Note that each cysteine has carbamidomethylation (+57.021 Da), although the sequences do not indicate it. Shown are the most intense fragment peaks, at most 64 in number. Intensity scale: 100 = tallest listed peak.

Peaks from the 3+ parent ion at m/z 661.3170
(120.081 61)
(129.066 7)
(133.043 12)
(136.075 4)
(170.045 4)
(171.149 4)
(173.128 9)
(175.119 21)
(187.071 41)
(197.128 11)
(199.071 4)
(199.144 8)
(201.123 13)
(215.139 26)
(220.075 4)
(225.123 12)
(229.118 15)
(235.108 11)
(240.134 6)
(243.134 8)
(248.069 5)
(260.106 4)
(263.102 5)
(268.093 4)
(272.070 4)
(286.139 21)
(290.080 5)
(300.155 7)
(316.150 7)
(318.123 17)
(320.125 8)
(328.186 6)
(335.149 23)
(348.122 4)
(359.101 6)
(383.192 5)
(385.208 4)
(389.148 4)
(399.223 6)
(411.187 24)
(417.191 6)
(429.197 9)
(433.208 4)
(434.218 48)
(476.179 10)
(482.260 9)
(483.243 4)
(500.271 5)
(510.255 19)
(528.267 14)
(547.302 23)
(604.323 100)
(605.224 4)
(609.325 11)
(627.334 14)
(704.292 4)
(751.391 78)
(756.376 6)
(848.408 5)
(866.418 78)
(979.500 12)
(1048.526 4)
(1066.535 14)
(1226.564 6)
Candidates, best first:
1. ELGQ[+0.9840]VVECSLDFGLVCR (confidence 99%)
Mods: deamidation on Q4
Chemical formula: C84H136N22O29S2
Monoisotopic mass: 1980.9285 Da
Precursor mass error: +0.3 ppm
Explained intensity: 92%
Cleavages seen: 15 of 16
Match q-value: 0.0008
Source protein: Mucin-5B (MUC5B, Q9HC84)
Order not shown by the fragments: E1-L2
Marked peaks: 175.12: y1 | 335.15: y2 | 434.22: y3 | 547.30: y4 | 604.32: y5 | 751.39: y6 | 866.42: y7 | 979.50: y8 | 1066.54: y9 | 1226.56: y10 | 243.13: b2 | 300.16: b3 | 429.20: b4 | 528.27: b5 | 627.33: b6 | 756.38: b7 | 318.12: y2-NH3 | 417.19: y3-NH3 | 848.41: y7-H2O | 1048.53: y9-H2O | 225.12: b2-H2O | 411.19: b4-H2O | 510.26: b5-H2O | 609.33: b6-H2O | 215.14: a2 | 500.27: a5 | 171.15: int. VV-CO | 173.13: int. SL-CO | 187.07: int. GQ[+0.9840] | 199.14: int. VV | 201.12: int. SL | 220.08: int. CS-CO | 229.12: int. Q[+0.9840]V | 235.11: int. DF-CO | 248.07: int. CS | 260.11: int. VC | 263.10: int. DF | 272.07: int. EC-H2O | 286.14: int. GQ[+0.9840]V | 290.08: int. EC | 316.15: int. SLD | 320.13: int. DFG | 328.19: int. Q[+0.9840]VV | 385.21: int. GQ[+0.9840]VV | 389.15: int. VEC | 399.22: int. LGQ[+0.9840]V | 433.21: int. LDFG | 476.18: int. VECS | 120.08: imm. F | 133.04: imm. C(cam)

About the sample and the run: Source species: Homo sapiens. Sample details: material: sputum. Proteins were subjected to digestion with trypsin. Instrument of acquisition: Q Exactive HF.